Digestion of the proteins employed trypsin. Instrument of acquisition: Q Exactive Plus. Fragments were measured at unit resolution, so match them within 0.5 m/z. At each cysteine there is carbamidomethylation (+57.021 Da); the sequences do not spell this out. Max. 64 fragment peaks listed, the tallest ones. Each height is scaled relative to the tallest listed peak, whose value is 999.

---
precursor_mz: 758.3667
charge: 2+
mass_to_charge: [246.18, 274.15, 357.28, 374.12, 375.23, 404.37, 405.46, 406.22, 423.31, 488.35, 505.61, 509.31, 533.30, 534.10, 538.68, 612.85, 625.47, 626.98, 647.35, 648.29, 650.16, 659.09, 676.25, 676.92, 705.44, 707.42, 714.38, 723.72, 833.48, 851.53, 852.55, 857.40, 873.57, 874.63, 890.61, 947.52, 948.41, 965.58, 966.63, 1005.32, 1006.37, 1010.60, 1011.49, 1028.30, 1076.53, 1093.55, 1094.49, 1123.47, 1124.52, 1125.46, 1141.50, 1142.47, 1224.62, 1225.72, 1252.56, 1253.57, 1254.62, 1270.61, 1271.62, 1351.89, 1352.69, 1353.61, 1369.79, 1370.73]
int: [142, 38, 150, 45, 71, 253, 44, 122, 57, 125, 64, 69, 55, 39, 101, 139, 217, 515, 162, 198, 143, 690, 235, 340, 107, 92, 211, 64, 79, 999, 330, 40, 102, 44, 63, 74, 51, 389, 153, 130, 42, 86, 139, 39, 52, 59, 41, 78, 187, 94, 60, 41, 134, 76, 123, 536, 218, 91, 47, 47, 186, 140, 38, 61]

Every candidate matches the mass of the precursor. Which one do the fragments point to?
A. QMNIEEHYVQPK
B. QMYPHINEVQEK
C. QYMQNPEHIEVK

Answer: C, QYMQNPEHIEVK. The counts of b and y ions that match are 3 for A, 5 for B and 14 for C.

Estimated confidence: near certain, 99%
Ions assigned: 246.18 y2+ | 274.15 b2-H2O+ | 357.28 y3-H2O+ | 375.23 y3+ | 406.22 b3-NH3+ | 423.31 b3+ | 488.35 y4+ | 533.30 b4-H2O+ | 612.85 y10++ | 625.47 y5+ | 626.98 b10-H2O++ | 647.35 b5-H2O+ | 648.29 b5-NH3+ | 833.48 y7-H2O+ | 851.53 y7+ | 852.55 y7+ 13C | 947.52 y8-H2O+ | 948.41 y8-H2O+ 13C | 965.58 y8+ | 966.63 y8+ 13C | 1011.49 b8-NH3+ | 1076.53 y9-NH3+ | 1093.55 y9+ | 1094.49 y9+ 13C | 1123.47 b9-H2O+ | 1124.52 b9-NH3+ | 1125.46 b9-NH3+ 13C | 1141.50 b9+ | 1142.47 b9+ 13C | 1224.62 y10+ | 1225.72 y10+ 13C | 1252.56 b10-H2O+ | 1253.57 b10-NH3+ | 1254.62 b10-NH3+ 13C | 1270.61 b10+ | 1271.62 b10+ 13C | 1352.69 b11-NH3+ | 1353.61 b11-NH3+ 13C | 1370.73 y11-NH3+